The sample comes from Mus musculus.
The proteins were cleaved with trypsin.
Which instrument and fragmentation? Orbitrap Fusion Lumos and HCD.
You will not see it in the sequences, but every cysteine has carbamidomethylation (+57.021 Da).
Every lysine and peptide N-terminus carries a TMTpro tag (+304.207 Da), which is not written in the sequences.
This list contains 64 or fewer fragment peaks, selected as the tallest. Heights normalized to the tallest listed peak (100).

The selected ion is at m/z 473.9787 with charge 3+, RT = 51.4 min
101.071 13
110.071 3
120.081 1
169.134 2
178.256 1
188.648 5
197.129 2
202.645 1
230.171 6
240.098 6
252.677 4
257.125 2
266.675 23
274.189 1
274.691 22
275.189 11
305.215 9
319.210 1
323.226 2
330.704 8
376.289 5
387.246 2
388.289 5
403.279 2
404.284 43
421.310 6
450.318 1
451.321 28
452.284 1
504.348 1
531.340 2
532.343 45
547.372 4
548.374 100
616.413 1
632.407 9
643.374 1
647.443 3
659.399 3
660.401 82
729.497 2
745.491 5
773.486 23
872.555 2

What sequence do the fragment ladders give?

Charge 3+ and m/z 473.9787 put the neutral mass of the precursor at 1418.914 Da.

The y series goes from the C-terminus, and its starting value is water plus a proton (19.018):
y1 451.321: +432.303 = K(+304.21)
y2 548.374: +97.053 = P
y3 647.443: +99.069 = V
End of the y ladder to MH+: 772.48 = an unresolved gap

b series | from N-terminus | start H+ (1.007):
b1 404.284: +403.277 = V with the terminal +304.21
b2 532.343: +128.059 = Q
b3 660.401: +128.058 = Q
b4 773.486: +113.085 = L/I
b5 872.555: +99.069 = V
Mass difference, last b ion to MH+ minus H2O: 529.36 = tentatively K(+304.21) + P, order unknown

Peptide: VQQLVPK | calculated mass: 1418.911 Da. Note that the steps do not separate L from I.

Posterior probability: 99%
Ions assigned: 451.321: y1, 548.374: y2, 274.691: y2 2+, 647.443: y3, 404.284: b1, 532.343: b2, 660.401: b3, 773.486: b4, 872.555: b5, 643.374: b3-NH3, 376.289: a1, 504.348: a2, 632.407: a3, 745.491: a4, 169.134: internal VP-CO, 197.129: internal VP, 257.125: internal QQ, 101.071: immonium Q, 305.215: cleaved tag